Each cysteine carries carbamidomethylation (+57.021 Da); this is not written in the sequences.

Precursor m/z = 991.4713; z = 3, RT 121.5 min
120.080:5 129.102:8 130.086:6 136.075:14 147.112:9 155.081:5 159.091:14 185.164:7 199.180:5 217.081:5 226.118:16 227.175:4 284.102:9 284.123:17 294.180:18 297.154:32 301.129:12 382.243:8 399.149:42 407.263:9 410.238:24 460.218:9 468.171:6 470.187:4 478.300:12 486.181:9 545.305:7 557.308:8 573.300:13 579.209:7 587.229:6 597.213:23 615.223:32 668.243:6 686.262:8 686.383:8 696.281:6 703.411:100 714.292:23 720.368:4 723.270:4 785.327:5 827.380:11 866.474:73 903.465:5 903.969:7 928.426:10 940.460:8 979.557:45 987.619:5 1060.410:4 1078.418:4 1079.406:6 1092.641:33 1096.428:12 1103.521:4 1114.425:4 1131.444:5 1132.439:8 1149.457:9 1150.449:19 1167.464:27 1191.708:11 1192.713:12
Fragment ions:
F immonium: 120.080
y1-H2O: 129.102
y1-NH3: 130.086
Y immonium: 136.075
y1: 147.112
int. PG: 155.081
W immonium: 159.091
int. IL-CO: 199.180
int. SE: 217.081
int. PQ: 226.118
int. IL: 227.175
b2-NH3: 284.102
int. PGE: 284.123
y2: 294.180
int. QAP: 297.154
b2: 301.129
int. PGED: 399.149
y3: 407.263
int. PQAI: 410.238
int. YPQA: 460.218
y4: 478.300
int. PGEDS: 486.181
int. PQAIF: 557.308
int. PGEDSE: 615.223
y6-NH3: 686.383
y6: 703.411
b6: 723.270
y7: 866.474
y16^2: 903.465
y16^2 M+1: 903.969
y8: 979.557
b10-H2O: 1078.418
b10-NH3: 1079.406
y9: 1092.641
b10: 1096.428
b11-H2O: 1149.457
b11-NH3: 1150.449
b11: 1167.464
y10: 1191.708
y10 M+1: 1192.713
Candidates: {"WNYDGSSTGQAPGEDSEVILYPQAIFK": "99%"}
PTMs: none; Calculated mass: 2971.3876 Da; Error: +1.5 ppm; Explained intensity: 78%; Bond coverage: 13 of 26; Precursor neutral mass: 2971.392 Da

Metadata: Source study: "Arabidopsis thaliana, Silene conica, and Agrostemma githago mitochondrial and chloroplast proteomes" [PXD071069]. Sample details: organism: Arabidopsis thaliana; strain: Col-0; material: purified chloroplasts from rosette leaves; time: about 9 weeks after sowing; medium: potting mix, short day (10 h light); extract: PreOmics iST lysis, S-trap tryptic digest. The peptides come from proteins digested with trypsin. Acquisition: HCD on Q Exactive HF.